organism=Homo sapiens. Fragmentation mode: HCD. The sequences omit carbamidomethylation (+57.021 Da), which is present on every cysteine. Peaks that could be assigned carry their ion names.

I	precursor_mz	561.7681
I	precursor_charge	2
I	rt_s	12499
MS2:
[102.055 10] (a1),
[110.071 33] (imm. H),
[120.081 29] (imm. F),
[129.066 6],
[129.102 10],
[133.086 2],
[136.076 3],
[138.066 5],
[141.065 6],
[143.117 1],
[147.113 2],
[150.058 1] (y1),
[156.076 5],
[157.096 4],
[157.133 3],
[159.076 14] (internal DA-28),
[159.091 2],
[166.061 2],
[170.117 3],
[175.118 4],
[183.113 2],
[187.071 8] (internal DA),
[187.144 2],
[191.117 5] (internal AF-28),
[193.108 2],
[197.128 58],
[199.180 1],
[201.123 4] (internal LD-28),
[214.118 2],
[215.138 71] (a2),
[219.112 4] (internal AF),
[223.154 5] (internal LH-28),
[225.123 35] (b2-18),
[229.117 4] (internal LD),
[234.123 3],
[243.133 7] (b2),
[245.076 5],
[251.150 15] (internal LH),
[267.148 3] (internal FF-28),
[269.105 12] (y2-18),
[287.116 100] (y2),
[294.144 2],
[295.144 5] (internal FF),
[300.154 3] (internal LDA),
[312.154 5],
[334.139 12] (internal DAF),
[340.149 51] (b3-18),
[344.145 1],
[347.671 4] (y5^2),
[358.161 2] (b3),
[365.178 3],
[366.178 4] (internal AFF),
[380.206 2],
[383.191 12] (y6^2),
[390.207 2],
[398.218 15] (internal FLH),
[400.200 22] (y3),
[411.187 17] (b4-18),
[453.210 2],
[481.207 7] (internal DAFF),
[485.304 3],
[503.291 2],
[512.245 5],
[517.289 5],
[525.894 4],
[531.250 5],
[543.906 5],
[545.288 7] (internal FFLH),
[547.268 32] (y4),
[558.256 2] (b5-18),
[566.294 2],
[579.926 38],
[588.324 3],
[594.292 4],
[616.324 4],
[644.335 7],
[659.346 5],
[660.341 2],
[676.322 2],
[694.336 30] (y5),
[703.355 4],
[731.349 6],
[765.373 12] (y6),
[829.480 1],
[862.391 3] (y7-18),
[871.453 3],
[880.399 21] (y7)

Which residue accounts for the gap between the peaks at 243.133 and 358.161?
Between the peaks lies a gap of 115.028, matching aspartate (D), for which the residue mass is 115.027.

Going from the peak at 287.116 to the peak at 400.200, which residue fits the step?
The spacing comes out at 113.084. That corresponds to leucine or isoleucine (L/I), residue mass 113.084.

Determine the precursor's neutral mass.
1121.522 Da, where the mass equals 2 times (m/z − 1.00728).

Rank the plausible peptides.
  ELDAFFLHM (prob. 99%)